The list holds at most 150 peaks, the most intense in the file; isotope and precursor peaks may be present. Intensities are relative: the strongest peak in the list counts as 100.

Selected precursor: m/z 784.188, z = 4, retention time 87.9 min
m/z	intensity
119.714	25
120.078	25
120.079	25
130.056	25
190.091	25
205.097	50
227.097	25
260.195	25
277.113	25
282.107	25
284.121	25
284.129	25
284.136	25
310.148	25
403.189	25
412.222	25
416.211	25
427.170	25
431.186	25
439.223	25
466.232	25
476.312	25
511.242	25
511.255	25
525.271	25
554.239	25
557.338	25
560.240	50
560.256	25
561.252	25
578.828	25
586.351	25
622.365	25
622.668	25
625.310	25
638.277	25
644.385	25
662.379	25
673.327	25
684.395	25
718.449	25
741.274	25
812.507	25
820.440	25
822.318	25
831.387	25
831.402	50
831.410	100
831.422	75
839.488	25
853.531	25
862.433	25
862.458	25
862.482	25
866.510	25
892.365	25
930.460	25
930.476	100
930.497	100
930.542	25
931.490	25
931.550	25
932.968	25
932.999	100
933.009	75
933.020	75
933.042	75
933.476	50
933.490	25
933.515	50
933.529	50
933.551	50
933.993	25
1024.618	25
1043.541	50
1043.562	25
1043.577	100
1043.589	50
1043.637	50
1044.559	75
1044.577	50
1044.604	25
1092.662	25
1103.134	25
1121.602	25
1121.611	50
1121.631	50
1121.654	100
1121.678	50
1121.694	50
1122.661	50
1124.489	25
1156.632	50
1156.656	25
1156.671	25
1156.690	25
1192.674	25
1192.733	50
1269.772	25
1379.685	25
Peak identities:
mz,ion
260.20,y2
557.34,y5
812.51,y7
1121.63,y10
1192.67,y11
933.00,y17²⁺
831.40,b8
416.21,b8²⁺
930.48,b9
1043.56,b10
1156.63,b11
578.83,b11²⁺
644.39,y12-H2O²⁺
284.12,b3-NH3
511.26,b5-NH3
120.08,Imm-F
What it could be: {"KGDLNVGM(ox)VLILPEGFELAPPDRVPAEIK": "high, 90%"}
Source protein: Cytochrome f (petA, P23577)
Residues: 97-125
Organism: Chlamydomonas reinhardtii
Measured neutral mass: 3132.723 Da
Order not fixed by the main ion series: K1-M8, P13-L18, P20-D22, R23-V24, P25-E27, I28-K29

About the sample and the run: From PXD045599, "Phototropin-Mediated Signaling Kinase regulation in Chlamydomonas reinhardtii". Sample source (organism): Chlamydomonas reinhardtii. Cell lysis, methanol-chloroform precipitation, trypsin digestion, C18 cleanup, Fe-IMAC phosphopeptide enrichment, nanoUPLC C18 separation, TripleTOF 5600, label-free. The sample was digested using trypsin. Measured on TripleTOF 5600.